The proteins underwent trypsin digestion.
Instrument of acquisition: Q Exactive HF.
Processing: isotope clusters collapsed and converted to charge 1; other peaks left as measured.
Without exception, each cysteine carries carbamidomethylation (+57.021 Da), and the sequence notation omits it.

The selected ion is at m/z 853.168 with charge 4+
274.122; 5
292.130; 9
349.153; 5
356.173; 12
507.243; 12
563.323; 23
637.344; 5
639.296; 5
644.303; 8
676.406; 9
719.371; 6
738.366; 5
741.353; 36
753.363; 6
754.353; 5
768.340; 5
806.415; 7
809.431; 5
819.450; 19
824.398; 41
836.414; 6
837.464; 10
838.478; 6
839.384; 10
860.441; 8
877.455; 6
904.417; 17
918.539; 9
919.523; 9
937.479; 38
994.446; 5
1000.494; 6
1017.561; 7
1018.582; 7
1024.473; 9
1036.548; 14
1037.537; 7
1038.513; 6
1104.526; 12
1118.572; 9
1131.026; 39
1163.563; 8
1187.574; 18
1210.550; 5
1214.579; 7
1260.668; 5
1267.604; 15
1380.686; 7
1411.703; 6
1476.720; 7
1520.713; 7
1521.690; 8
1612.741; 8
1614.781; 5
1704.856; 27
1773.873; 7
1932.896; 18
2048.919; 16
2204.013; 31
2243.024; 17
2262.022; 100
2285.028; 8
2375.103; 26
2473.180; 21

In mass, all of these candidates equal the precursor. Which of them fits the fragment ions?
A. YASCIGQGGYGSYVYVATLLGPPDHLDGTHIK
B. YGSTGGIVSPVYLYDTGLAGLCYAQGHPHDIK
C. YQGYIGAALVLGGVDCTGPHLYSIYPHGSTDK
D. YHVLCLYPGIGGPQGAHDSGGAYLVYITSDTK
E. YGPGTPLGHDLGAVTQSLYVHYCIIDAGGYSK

The peptide is YQGYIGAALVLGGVDCTGPHLYSIYPHGSTDK (C). Totals of matched b and y ions: 2 for A, 0 for B, 22 for C, 2 for D and 0 for E.

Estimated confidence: 0.99
Peak identities:
507.24	y5+
644.30	y6+
741.35	y7+
904.42	y8+
1104.53	y10+
1267.60	y11+
1380.69	y12+
1614.78	y14+
836.41	y15++
1932.90	y17+
1024.47	y18++
2204.01	y20+
1131.03	y21++
754.35	y21+++
1187.57	y22++
2473.18	y23+
292.13	b2+
349.15	b3+
753.36	b7+
824.40	b8+
937.48	b9+
1036.55	b10+
2243.02	y21-H2O+
274.12	b2-H2O+